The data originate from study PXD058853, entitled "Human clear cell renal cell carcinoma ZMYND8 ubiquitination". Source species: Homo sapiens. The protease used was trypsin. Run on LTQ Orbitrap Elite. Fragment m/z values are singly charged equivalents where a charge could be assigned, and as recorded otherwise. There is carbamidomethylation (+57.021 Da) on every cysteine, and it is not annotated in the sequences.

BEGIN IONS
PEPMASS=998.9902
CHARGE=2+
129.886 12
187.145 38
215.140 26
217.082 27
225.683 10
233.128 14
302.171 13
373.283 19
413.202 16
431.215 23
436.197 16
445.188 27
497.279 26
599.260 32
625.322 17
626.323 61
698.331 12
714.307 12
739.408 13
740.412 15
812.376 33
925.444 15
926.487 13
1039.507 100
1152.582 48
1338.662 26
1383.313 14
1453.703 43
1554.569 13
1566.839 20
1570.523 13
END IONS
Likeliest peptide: TISEIDWLNLNVYTCR
Certainty: secure
Molecular formula: C88H137N23O28S
Calculated monoisotopic mass: 1995.9724 Da
Precursor error: -3.3 ppm
Bond coverage: 12 of 15
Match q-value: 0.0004
Cleavage: one end was not made by the enzyme
Peak annotations: 187.145: a2 | 215.140: b2 | 217.082: int. SE | 302.171: b3 | 413.202: b4-H2O | 431.215: b4 | 436.197: y3 | 599.260: y4 | 698.331: y5 | 812.376: y6 | 925.444: y7 | 1039.507: y8 | 1152.582: y9 | 1338.662: y10 | 1453.703: y11